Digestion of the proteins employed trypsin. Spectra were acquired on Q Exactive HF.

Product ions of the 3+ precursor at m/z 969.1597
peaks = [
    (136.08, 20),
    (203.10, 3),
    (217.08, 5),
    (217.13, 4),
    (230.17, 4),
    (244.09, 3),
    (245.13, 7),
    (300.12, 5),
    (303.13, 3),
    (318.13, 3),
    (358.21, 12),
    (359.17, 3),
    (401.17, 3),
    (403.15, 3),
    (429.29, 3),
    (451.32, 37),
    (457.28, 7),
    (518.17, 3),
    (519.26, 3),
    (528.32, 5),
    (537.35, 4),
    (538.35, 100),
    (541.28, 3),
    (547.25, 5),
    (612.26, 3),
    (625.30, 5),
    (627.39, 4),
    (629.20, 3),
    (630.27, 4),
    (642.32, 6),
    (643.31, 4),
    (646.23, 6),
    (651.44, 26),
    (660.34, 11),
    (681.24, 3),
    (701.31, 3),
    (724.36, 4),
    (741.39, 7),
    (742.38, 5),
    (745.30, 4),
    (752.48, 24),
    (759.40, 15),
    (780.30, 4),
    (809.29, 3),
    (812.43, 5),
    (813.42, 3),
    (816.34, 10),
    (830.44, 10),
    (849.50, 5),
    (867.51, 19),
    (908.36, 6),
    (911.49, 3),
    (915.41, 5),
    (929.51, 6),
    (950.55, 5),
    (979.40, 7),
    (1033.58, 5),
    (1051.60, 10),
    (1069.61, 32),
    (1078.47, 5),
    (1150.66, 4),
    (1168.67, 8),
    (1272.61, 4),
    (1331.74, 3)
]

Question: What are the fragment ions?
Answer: 136.08 [imm(Y)] | 203.10 [internal-TT] | 217.08 [internal-SE] | 217.13 [internal-PF-CO] | 244.09 [internal-QD] | 245.13 [internal-PF] | 300.12 [internal-TTD-H2O] | 303.13 [b3] | 318.13 [internal-TTD] | 358.21 [internal-PFL] | 359.17 [internal-NPF] | 403.15 [internal-DSEA] | 451.32 [y1] | 457.28 [internal-PFLV] | 519.26 [a5] | 528.32 [internal-PFLVA] | 538.35 [y2] | 547.25 [b5] | 627.39 [internal-PFLVAV] | 642.32 [b6-H2O] | 643.31 [b6-NH3] | 651.44 [y3] | 660.34 [b6] | 741.39 [b7-H2O] | 742.38 [b7-NH3] | 752.48 [y4] | 759.40 [b7] | 812.43 [b8-H2O] | 813.42 [b8-NH3] | 830.44 [b8] | 849.50 [y5-H2O] | 867.51 [y5] | 911.49 [b9-H2O] | 929.51 [b9] | 950.55 [y6-H2O] | 1051.60 [y7-H2O] | 1069.61 [y7] | 1150.66 [y8-H2O] | 1168.67 [y8] | 1331.74 [y9]

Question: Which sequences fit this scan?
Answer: TSNPFLVAVQDSEADYVTTDTLSK[+304.2071] - almost certain

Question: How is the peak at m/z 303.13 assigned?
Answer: m/z 303.13 is labelled b3, which refers to the first 3 residues (TSN), charge 1+.

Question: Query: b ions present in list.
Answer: b3, b5, b6, b7, b8 and b9.

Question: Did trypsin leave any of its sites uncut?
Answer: Count: 0.

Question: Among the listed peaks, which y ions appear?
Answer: y1, y2, y3, y4, y5, y7, y8 and y9.